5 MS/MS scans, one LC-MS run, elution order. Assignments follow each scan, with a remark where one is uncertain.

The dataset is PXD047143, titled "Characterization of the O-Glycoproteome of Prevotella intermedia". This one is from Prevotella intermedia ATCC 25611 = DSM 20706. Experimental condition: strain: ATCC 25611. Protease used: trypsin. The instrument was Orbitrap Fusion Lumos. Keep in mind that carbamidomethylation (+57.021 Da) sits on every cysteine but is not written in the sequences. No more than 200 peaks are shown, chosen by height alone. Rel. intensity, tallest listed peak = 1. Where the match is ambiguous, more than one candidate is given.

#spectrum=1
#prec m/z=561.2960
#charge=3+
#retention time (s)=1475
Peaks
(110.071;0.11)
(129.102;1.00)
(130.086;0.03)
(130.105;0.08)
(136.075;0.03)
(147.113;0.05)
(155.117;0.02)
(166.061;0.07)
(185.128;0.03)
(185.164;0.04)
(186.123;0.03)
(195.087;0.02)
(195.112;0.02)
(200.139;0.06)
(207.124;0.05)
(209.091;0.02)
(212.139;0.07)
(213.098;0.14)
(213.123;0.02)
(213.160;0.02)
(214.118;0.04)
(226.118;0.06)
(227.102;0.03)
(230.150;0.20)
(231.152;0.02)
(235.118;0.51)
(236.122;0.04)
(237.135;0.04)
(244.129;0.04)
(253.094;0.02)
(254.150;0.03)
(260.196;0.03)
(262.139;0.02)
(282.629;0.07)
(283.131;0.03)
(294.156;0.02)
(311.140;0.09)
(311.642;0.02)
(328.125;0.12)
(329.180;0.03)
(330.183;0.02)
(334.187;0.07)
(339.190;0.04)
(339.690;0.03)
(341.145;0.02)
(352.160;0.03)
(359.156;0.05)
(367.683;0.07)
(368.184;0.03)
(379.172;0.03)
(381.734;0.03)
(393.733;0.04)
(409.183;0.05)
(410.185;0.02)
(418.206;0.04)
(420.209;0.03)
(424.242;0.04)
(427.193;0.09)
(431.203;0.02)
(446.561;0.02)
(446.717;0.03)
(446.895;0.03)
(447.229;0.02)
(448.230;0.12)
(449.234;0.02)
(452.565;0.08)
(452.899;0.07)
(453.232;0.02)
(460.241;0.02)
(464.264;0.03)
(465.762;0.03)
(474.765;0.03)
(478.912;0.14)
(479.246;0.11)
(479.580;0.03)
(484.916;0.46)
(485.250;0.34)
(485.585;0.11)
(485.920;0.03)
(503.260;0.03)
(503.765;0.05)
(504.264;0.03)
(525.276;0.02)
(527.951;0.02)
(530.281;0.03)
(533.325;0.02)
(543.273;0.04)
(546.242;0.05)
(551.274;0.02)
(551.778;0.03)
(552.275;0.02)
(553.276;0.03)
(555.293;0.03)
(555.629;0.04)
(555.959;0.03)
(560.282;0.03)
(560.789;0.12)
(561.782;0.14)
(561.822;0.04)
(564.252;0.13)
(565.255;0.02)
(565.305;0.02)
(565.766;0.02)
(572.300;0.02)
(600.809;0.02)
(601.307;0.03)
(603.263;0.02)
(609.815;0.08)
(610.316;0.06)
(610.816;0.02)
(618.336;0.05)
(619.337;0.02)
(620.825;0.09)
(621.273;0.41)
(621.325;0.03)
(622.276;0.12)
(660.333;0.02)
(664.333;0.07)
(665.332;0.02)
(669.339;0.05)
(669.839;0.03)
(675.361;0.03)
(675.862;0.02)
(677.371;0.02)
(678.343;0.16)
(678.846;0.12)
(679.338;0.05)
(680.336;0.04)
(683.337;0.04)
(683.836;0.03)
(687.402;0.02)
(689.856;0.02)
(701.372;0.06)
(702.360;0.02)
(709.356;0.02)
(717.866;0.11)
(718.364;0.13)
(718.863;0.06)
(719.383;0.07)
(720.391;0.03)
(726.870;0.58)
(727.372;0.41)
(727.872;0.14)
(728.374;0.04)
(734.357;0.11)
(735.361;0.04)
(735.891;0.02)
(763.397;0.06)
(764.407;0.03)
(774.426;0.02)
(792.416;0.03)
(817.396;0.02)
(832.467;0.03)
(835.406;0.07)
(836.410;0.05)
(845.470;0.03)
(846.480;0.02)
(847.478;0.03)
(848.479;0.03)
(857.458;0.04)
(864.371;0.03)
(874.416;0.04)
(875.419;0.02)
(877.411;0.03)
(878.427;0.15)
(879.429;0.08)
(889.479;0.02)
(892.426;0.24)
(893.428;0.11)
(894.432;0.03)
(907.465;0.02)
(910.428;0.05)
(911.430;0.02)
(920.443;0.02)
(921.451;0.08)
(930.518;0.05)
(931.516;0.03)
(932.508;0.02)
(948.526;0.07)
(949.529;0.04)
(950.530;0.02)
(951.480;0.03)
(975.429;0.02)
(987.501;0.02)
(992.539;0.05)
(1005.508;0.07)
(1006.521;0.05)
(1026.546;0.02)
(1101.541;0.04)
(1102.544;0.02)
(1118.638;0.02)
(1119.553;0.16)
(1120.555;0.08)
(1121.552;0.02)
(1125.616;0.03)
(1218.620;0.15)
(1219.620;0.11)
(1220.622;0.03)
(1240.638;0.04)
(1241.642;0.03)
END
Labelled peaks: 213.10 [y2 +HG]; 328.13 [y3 +D]; 427.19 [y4 +V]; 564.25 [y5 +H]; 282.63 [y5++]; 621.27 [y6 +G]; 311.14 [y6++]; 734.36 [y7 +I]; 367.68 [y7++]; 835.41 [y8 +T]; 418.21 [y8++]; 892.43 [y9 +G]; 446.72 [y9++]; 1005.51 [y10 +I]; 503.26 [y10++]; 1119.55 [y11 +N]; 1218.62 [y12 +V]; 609.82 [y12++]; 678.34 [y13++ +H]; 452.57 [y13+++]; 726.87 [y14++ +P]; 484.92 [y14+++]; 230.15 [b2 +TK]; 464.26 [b4 +PH]; 677.37 [b6 +VN]; 339.19 [b6++]; 847.48 [b8 +IG]; 424.24 [b8++]; 948.53 [b9 +T]; 474.77 [b9++]; 1118.64 [b11 +IG]; 195.09 [y2-H2O]; 409.18 [y4-H2O]; 546.24 [y5-H2O]; 603.26 [y6-H2O]; 817.40 [y8-H2O]; 874.42 [y9-H2O]; 987.50 [y10-H2O]; 1101.54 [y11-H2O]; 551.27 [y11-H2O++]; 600.81 [y12-H2O++]; 669.34 [y13-H2O++]; 717.87 [y14-H2O++]; 718.36 [y14-NH3++]; 212.14 [b2-H2O]; 213.12 [b2-NH3]; 930.52 [b9-H2O]; 465.76 [b9-H2O++]; 555.29 [prec-H2O+++]; 186.12 [int. VN-CO]; 207.12 [int. PH-CO]; 214.12 [int. VN]; 235.12 [int. PH]; 237.14 [int. HV]; 253.09 [int. DH]; 294.16 [int. GHV]; 329.18 [int. GTIG]; 334.19 [int. PHV]; 352.16 [int. HVD]; 448.23 [int. PHVN]; 618.34 [int. PHVNIG]; 110.07 [immonium H]; 231.15 [b2 isotope]; 236.12 [int. PH isotope]; 283.13 [y5++ isotope]; 311.64 [y6++ isotope]; 339.69 [b6++ isotope]; 368.18 [y7++ isotope]; 410.19 [y4-H2O isotope]; 449.23 [int. PHVN isotope]; 452.90 [y13+++ isotope]; 453.23 [y13+++ 2nd isotope]; 485.25 [y14+++ isotope]; 485.59 [y14+++ 2nd isotope]; 485.92 [y14+++ 3rd isotope]; 555.63 [prec-H2O+++ isotope]; 555.96 [prec-H2O+++ 2nd isotope]; 565.26 [y5 isotope]; 610.32 [y12++ isotope]; 610.82 [y12++ 2nd isotope]; 619.34 [int. PHVNIG isotope]; 622.28 [y6 isotope]; 669.84 [y13-H2O++ isotope]; 678.85 [y13++ isotope]; 718.86 [y14-NH3++ isotope]; 727.37 [y14++ isotope]; 727.87 [y14++ 2nd isotope]; 728.37 [y14++ 3rd isotope]; 735.36 [y7 isotope]; 836.41 [y8 isotope]; 848.48 [b8 isotope]; 875.42 [y9-H2O isotope]; 893.43 [y9 isotope]; 894.43 [y9 2nd isotope]; 931.52 [b9-H2O isotope]; 949.53 [b9 isotope]; 950.53 [b9 2nd isotope]; 1102.54 [y11-H2O isotope]; 1120.56 [y11 isotope]; 1121.55 [y11 2nd isotope]; 1219.62 [y12 isotope]; 1220.62 [y12 2nd isotope]
Sequence: TKPHVNIGTIGHVDHG
Certainty: 99%

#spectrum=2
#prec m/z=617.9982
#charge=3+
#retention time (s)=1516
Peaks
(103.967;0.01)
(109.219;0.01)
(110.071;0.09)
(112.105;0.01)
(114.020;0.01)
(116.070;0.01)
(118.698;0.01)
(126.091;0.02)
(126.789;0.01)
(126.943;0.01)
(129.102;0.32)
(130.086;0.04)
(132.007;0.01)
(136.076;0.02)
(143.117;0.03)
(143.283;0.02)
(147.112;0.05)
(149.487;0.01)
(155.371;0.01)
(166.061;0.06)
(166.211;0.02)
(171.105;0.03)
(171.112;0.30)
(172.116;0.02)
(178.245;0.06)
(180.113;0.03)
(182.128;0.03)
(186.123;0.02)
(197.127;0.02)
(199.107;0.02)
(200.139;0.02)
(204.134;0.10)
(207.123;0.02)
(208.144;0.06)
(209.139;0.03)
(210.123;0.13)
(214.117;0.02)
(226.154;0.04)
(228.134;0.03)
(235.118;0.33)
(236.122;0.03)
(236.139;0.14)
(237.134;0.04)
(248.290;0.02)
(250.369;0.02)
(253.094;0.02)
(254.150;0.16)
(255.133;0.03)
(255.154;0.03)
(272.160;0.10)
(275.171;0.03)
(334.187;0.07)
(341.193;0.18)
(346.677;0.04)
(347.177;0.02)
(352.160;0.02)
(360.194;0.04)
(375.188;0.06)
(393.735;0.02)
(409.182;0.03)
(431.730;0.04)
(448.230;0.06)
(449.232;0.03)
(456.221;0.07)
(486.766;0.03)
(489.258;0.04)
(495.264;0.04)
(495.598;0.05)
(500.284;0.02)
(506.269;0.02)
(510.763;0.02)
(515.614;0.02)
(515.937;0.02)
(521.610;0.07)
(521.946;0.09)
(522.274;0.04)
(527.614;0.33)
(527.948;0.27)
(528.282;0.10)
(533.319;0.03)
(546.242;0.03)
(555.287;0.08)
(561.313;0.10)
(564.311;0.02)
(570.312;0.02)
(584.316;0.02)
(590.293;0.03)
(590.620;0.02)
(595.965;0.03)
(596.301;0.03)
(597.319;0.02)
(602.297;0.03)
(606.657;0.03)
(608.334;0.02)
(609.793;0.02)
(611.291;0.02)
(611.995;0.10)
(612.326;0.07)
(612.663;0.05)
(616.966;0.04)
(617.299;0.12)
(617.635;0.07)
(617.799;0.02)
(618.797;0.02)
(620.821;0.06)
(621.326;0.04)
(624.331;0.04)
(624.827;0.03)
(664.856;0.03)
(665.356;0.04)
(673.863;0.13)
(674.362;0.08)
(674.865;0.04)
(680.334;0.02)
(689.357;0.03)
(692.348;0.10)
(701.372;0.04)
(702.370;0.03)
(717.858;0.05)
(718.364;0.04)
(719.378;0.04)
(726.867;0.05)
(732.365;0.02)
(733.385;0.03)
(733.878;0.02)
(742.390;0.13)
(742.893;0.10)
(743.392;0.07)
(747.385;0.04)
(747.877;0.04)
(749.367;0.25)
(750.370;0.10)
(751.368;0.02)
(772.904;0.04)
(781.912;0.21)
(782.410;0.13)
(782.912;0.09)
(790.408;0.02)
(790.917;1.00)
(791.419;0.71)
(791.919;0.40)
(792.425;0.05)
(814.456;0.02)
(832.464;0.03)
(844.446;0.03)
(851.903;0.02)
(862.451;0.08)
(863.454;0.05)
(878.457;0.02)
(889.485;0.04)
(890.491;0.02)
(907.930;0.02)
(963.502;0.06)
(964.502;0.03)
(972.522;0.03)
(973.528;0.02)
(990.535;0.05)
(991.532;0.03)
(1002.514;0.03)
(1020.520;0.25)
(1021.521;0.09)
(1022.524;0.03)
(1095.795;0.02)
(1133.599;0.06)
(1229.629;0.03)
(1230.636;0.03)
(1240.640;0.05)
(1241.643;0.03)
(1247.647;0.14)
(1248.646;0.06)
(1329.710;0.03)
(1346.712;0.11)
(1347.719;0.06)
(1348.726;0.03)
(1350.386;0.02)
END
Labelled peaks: 147.11 [y1 +K]; 204.13 [y2 +G]; 341.19 [y3 +H]; 456.22 [y4 +D]; 555.29 [y5 +V]; 692.35 [y6 +H]; 346.68 [y6++]; 749.37 [y7 +G]; 375.19 [y7++]; 862.45 [y8 +I]; 431.73 [y8++]; 963.50 [y9 +T]; 1020.52 [y10 +G]; 510.76 [y10++]; 1133.60 [y11 +I]; 1247.65 [y12 +N]; 624.33 [y12++]; 1346.71 [y13 +V]; 673.86 [y13++]; 742.39 [y14++ +H]; 495.26 [y14+++]; 790.92 [y15++ +P]; 527.61 [y15+++]; 584.32 [y16+++ +K(ac)]; 272.16 [b2 +TK(ac)]; 506.27 [b4 +PH]; 719.38 [b6 +VN]; 360.19 [b6++]; 832.46 [b7 +I]; 889.49 [b8 +G]; 990.54 [b9 +T]; 129.10 [y1-H2O]; 130.09 [y1-NH3]; 186.12 [y2-H2O]; 844.45 [y8-H2O]; 1002.51 [y10-H2O]; 1229.63 [y12-H2O]; 664.86 [y13-H2O++]; 733.39 [y14-H2O++]; 781.91 [y15-H2O++]; 254.15 [b2-H2O]; 255.13 [b2-NH3]; 701.37 [b6-H2O]; 814.46 [b7-H2O]; 972.52 [b9-H2O]; 486.77 [b9-H2O++]; 612.00 [prec-H2O+++]; 171.11 [int. IG]; 200.14 [int. NI-CO]; 207.12 [int. PH-CO]; 209.14 [int. HV-CO]; 214.12 [int. VN]; 228.13 [int. NI]; 235.12 [int. PH]; 237.13 [int. HV]; 253.09 [int. DH]; 334.19 [int. PHV]; 352.16 [int. HVD]; 409.18 [int. GHVD]; 448.23 [int. PHVN]; 561.31 [int. PHVNI]; 110.07 [immonium H]; 126.09 [immonium K(ac)-NH3]; 143.12 [immonium K(ac)]; 172.12 [int. IG isotope]; 236.12 [int. PH isotope]; 255.15 [b2-H2O isotope]; 347.18 [y6++ isotope]; 449.23 [int. PHVN isotope]; 495.60 [y14+++ isotope]; 527.95 [y15+++ isotope]; 528.28 [y15+++ 2nd isotope]; 612.33 [prec-H2O+++ isotope]; 612.66 [prec-H2O+++ 2nd isotope]; 624.83 [y12++ isotope]; 674.36 [y13++ isotope]; 674.87 [y13++ 2nd isotope]; 702.37 [b6-H2O isotope]; 742.89 [y14++ isotope]; 743.39 [y14++ 2nd isotope]; 750.37 [y7 isotope]; 751.37 [y7 2nd isotope]; 782.41 [y15-H2O++ isotope]; 782.91 [y15-H2O++ 2nd isotope]; 791.42 [y15++ isotope]; 791.92 [y15++ 2nd isotope]; 792.43 [y15++ 3rd isotope]; 863.45 [y8 isotope]; 890.49 [b8 isotope]; 964.50 [y9 isotope]; 973.53 [b9-H2O isotope]; 991.53 [b9 isotope]; 1021.52 [y10 isotope]; 1022.52 [y10 2nd isotope]; 1230.64 [y12-H2O isotope]; 1248.65 [y12 isotope]; 1347.72 [y13 isotope]; 1348.73 [y13 2nd isotope]
Sequence: TK(ac)PHVNIGTIGHVDHGK
Certainty: 75%
Runners-up: (ac)-TKPHVNIGTIGHVDHGK [15%]
The peaks do not settle the modification site.

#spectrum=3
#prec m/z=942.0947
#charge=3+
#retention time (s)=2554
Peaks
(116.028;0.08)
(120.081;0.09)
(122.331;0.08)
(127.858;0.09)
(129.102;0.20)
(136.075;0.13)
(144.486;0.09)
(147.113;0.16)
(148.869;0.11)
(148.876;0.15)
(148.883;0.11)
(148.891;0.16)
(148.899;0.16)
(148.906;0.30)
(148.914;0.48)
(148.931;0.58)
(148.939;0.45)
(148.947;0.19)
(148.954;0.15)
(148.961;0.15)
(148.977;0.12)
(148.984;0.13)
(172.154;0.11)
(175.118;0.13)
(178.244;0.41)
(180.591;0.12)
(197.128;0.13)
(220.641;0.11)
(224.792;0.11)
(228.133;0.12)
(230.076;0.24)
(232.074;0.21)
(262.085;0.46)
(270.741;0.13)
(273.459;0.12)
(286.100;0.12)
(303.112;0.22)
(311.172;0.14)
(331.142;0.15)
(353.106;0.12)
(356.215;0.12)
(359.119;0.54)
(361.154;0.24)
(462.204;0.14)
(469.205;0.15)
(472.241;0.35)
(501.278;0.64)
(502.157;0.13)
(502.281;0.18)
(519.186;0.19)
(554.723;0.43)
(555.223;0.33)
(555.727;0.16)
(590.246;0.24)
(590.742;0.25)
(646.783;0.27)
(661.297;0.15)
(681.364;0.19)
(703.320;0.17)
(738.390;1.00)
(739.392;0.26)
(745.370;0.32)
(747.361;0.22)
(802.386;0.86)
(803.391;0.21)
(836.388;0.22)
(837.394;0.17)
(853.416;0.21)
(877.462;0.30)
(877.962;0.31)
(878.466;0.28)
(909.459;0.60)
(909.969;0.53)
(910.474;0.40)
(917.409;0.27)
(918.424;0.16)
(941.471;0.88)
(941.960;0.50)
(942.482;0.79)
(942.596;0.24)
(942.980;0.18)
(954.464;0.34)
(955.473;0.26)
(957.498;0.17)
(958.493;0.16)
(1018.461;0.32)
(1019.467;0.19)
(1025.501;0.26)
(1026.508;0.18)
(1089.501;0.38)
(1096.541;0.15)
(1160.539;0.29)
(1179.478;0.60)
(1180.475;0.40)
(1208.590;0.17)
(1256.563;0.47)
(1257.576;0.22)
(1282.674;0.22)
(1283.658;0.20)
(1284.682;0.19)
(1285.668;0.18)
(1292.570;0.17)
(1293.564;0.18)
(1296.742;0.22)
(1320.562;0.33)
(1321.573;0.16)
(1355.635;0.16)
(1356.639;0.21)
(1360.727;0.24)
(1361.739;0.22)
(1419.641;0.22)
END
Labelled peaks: 175.12 [y1 +R]; 501.28 [y4 +PQT]; 745.37 [y6 +PM(ox)]; 802.39 [y7 +G]; 917.41 [y8 +D]; 1018.46 [y9 +T]; 1089.50 [y10 +A]; 1160.54 [y11 +A]; 1320.56 [y12 +C]; 1419.64 [y13 +V]; 1355.64 [y26++]; 1179.48 [b12]; 1292.57 [b13 +I]; 681.36 [y6-CH4SO]; 738.39 [y7-CH4SO]; 853.42 [y8-CH4SO]; 954.46 [y9-CH4SO]; 1025.50 [y10-CH4SO]; 1096.54 [y11-CH4SO]; 1256.56 [y12-CH4SO]; 303.11 [int. CAA]; 331.14 [int. VCA]; 502.28 [y4 isotope]; 739.39 [y7-CH4SO isotope]; 803.39 [y7 isotope]; 955.47 [y9-CH4SO isotope]; 1019.47 [y9 isotope]; 1026.51 [y10-CH4SO isotope]; 1180.48 [b12 isotope]; 1257.58 [y12-CH4SO isotope]; 1293.56 [b13 isotope]; 1321.57 [y12 isotope]
Sequence: NMVTGAAQM(diox)DGAILVCAATDGPM(ox)PQTR
Certainty: 45%
Runners-up: NM(diox)VTGAAQMDGAILVCAATDGPM(ox)PQTR [35%]; something unlisted [20%]
The peaks do not settle the modification site.

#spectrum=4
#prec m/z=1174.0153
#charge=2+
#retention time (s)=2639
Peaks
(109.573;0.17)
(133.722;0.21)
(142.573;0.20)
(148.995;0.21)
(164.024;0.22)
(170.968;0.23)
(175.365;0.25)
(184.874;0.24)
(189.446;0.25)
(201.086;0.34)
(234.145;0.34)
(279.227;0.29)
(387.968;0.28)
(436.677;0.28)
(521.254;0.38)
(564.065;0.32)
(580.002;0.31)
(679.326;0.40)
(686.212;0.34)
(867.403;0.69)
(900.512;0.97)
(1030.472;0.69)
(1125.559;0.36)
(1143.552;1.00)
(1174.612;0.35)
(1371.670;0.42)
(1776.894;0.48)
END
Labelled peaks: 234.15 [y2 +SK]; 521.25 [y5 +TGE]; 679.33 [y7 +GT]; 867.40 [y9 +TS]; 1030.47 [y10 +Y]; 1143.55 [y11 +L]; 201.09 [b2 +AE]; 1125.56 [y11-H2O]; 686.21 [b7-H2O]
Sequence: AEASDDDICNILYTSGTTGESK
Certainty: 90%

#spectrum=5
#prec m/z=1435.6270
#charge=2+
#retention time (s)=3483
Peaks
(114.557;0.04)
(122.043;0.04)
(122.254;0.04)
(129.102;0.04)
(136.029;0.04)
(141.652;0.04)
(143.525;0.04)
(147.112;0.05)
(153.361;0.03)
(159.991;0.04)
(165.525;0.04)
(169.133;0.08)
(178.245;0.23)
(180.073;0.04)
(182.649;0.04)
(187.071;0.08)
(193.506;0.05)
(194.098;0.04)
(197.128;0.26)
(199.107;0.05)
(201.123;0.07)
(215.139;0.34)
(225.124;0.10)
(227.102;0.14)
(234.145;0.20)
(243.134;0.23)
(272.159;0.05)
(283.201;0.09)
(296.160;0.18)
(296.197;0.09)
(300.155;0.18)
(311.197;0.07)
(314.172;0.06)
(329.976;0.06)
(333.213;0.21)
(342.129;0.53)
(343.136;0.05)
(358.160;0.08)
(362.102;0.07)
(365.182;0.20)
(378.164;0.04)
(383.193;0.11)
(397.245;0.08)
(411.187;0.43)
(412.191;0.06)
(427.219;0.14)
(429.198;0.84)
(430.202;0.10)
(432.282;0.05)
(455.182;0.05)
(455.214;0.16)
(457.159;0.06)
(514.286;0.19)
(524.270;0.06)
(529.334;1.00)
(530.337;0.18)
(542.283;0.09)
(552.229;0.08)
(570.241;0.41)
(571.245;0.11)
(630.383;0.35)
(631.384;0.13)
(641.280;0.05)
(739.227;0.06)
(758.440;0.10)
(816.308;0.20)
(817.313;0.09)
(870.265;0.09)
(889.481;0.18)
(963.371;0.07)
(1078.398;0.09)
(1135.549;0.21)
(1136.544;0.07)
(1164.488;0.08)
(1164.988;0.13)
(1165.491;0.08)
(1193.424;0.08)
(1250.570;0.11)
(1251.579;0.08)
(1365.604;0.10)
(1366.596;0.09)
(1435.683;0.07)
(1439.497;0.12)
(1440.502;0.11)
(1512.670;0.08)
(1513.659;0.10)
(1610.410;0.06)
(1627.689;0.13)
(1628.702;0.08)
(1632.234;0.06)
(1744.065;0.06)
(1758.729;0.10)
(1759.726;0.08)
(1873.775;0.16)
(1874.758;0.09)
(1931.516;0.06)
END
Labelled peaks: 147.11 [y1 +K]; 234.15 [y2 +S]; 333.21 [y3 +V]; 432.28 [y4 +V]; 529.33 [y5 +P]; 630.38 [y6 +T]; 758.44 [y7 +Q]; 889.48 [y8 +M]; 1135.55 [y10 +MD]; 1250.57 [y11 +D]; 1365.60 [y12 +D]; 1512.67 [y13 +F]; 1627.69 [y14 +D]; 1758.73 [y15 +M]; 1873.78 [y16 +D]; 1164.49 [y20++]; 243.13 [b2 +EI]; 314.17 [b3 +A]; 429.20 [b4 +D]; 542.28 [b5 +I]; 129.10 [y1-H2O]; 225.12 [b2-H2O]; 296.16 [b3-H2O]; 411.19 [b4-H2O]; 524.27 [b5-H2O]; 215.14 [a2]; 514.29 [a5]; 169.13 [int. PV-CO]; 187.07 [int. AD]; 197.13 [int. PV]; 199.11 [int. TP]; 227.10 [int. PE]; 296.20 [int. PVV]; 300.16 [int. IAD]; 342.13 [int. PED]; 358.16 [int. EDI]; 362.10 [int. DMD]; 397.25 [int. TPVV]; 455.21 [int. DIPE]; 570.24 [int. PEDID]; 343.14 [int. PED isotope]; 412.19 [b4-H2O isotope]; 430.20 [b4 isotope]; 530.34 [y5 isotope]; 571.25 [int. PEDID isotope]; 631.38 [y6 isotope]; 1136.54 [y10 isotope]; 1164.99 [y20++ isotope]; 1165.49 [y20++ 2nd isotope]; 1251.58 [y11 isotope]; 1366.60 [y12 isotope]; 1628.70 [y14 isotope]; 1759.73 [y15 isotope]
Sequence: EIADIPEDIDMDFDDMDMQTPVVSK selected as M+1
Certainty: 99%